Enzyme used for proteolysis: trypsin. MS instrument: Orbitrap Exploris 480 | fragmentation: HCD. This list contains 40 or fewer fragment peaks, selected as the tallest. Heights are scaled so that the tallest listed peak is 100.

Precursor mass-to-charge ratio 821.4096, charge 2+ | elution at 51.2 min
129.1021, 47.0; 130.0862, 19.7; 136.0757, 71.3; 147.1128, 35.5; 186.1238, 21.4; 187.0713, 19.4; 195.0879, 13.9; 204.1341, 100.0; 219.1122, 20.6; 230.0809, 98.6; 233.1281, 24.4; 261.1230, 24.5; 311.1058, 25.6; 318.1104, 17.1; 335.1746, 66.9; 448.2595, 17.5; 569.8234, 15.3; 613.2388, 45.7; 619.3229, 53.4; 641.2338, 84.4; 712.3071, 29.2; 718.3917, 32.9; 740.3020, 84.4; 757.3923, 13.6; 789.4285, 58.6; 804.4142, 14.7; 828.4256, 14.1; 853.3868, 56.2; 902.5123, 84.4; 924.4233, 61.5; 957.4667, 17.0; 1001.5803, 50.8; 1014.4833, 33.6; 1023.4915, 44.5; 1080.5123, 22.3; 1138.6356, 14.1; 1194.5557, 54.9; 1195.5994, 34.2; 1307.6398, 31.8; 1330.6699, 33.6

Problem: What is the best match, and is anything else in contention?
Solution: DAMEGHVIAVGNLMGK
Confidence in the match: 99%

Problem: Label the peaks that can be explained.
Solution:
* 129.1021 = y1-H2O
* 130.0862 = y1-NH3
* 147.1128 = y1
* 186.1238 = y2-H2O
* 187.0713 = b2
* 195.0879 = internal GH
* 204.1341 = y2
* 318.1104 = b3
* 335.1746 = y3
* 448.2595 = y4
* 569.8234 = y11++
* 613.2388 = a6
* 619.3229 = y6
* 641.2338 = b6
* 712.3071 = a7
* 718.3917 = y7
* 740.3020 = b7
* 789.4285 = y8
* 853.3868 = b8
* 902.5123 = y9
* 924.4233 = b9
* 1001.5803 = y10
* 1023.4915 = b10
* 1080.5123 = b11
* 1138.6356 = y11
* 1194.5557 = b12
* 1307.6398 = b13

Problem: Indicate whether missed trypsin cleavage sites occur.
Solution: No missed cleavages.